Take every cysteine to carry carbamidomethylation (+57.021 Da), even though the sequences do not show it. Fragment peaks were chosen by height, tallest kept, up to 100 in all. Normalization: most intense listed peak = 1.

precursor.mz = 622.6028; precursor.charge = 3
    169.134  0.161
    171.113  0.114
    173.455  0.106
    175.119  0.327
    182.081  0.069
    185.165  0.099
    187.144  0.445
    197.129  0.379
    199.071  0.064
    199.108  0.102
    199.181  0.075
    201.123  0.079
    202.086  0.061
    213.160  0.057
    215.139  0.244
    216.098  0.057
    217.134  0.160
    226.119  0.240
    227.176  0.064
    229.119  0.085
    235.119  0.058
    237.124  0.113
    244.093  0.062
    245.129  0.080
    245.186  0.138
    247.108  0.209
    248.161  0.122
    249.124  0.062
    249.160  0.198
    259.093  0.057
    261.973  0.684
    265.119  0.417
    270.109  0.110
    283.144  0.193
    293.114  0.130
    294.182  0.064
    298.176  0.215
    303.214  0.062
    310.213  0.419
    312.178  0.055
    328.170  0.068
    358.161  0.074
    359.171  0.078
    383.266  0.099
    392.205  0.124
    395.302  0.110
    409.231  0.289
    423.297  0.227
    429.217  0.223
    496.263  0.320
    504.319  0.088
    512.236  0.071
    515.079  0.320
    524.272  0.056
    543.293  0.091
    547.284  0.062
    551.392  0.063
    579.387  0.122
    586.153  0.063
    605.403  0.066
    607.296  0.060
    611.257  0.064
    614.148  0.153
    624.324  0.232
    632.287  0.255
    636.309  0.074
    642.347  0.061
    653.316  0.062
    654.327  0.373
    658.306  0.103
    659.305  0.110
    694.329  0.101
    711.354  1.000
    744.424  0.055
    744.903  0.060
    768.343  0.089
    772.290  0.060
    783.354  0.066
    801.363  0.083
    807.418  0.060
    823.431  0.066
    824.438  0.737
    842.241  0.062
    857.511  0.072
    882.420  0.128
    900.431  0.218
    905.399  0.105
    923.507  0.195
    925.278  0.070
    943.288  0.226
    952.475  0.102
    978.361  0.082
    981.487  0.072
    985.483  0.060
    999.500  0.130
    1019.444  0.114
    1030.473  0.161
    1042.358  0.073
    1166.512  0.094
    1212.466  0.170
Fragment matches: {"y2": 248.16, "y4": 524.27, "y5": 653.32, "y6": 768.34, "y7": 905.40, "y8": 1019.44, "y9": 1166.51, "y10^2+": 632.29, "b2": 293.11, "a2": 265.12}
Sequence: EYFYPFNHDEEFTK
Reliability: 90%
Modified residues: none; Elemental formula: C89H112N18O27; Monoisotopic mass: 1864.7944 Da; Precursor mass error: -4.2 ppm; Explained intensity: 10%; From protein: Glycosyltransferase (HMPREF0397_0555, D5RBH0); Location: 172-185; Order taken from the database: E1-Y2, F3-Y4, E11-F12, T13-K14

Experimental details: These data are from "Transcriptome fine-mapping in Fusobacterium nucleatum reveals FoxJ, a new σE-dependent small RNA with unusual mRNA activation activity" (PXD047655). Sample from Fusobacterium nucleatum subsp. nucleatum ATCC 23726. Conditions of this sample: strain: ATCC 23726; material: cells; genome: NZ_CP028109.1. Proteins were proteolysed with trypsin. Instrument = Orbitrap Fusion; fragmentation = HCD.